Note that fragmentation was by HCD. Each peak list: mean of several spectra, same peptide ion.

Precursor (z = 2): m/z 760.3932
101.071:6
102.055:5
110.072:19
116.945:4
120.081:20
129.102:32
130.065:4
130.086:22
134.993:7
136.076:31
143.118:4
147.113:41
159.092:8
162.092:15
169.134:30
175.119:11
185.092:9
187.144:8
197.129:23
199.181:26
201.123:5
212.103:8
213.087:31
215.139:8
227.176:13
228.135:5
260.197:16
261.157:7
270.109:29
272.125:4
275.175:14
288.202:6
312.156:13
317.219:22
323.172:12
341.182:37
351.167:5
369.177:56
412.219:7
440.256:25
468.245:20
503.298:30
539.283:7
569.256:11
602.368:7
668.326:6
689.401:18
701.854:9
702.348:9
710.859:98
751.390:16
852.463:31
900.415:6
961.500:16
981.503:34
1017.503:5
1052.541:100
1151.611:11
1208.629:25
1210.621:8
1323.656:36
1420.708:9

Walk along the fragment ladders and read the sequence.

Precursor m/z = 760.3932, charge = 2+, neutral mass = 1518.772 Da.

y-ion ladder, read starting at the C-terminus, from H2O plus a proton (19.018):
y1 147.113: +128.095 = K
y2 260.197: +113.084 = L/I
y3 317.219: +57.022 = G
y4 503.298: +186.079 = W
y5 602.368: +99.070 = V
y6 689.401: +87.033 = S
y7 852.463: +163.062 = Y
y8 981.503: +129.040 = E
y9 1052.541: +71.038 = A
y10 1151.611: +99.070 = V
y11 1208.629: +57.018 = G
y12 1323.656: +115.027 = D
y13 1420.708: +97.052 = P
Difference between MH+ and the last y ion: 99.07 = V

Take a proton (1.007) as the start and read the b series from the N-terminus:
b2 197.129: +196.122 = a gap (could be P + V, in either order)
b3 312.156: +115.027 = D
b4 369.177: +57.021 = G
b5 468.245: +99.068 = V
b6 539.283: +71.038 = A
b7 668.326: +129.043 = E

VPDGVAEYSVWGLK matches; calculated mass 1518.772 Da. The ladders do not distinguish L from I.

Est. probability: 0.99
Peaks accounted for: [(1052.54, "y9"), (710.86, "y13 2+"), (369.18, "b4"), (147.11, "y1"), (341.18, "a4"), (1323.66, "y12"), (981.50, "y8"), (129.10, "y1-H2O"), (213.09, "internal-PD"), (136.08, "imm. Y"), (852.46, "y7"), (503.30, "y4"), (169.13, "a2"), (270.11, "internal-PDG"), (1208.63, "y11"), (440.26, "a5"), (197.13, "b2"), (317.22, "y3"), (130.09, "y1-NH3"), (468.25, "b5"), (689.40, "y6"), (260.20, "y2"), (751.39, "p-H2O 2+"), (312.16, "b3"), (569.26, "internal-PDGVAE"), (1151.61, "y10"), (702.35, "y13-NH3 2+"), (185.09, "internal-PD-CO"), (1420.71, "y13"), (701.85, "y13-H2O 2+"), (159.09, "imm. W"), (539.28, "b6"), (602.37, "y5"), (668.33, "b7"), (900.42, "b9-H2O"), (102.06, "imm. E"), (351.17, "b4-H2O"), (228.14, "internal-GVA"), (272.13, "internal-DGV")]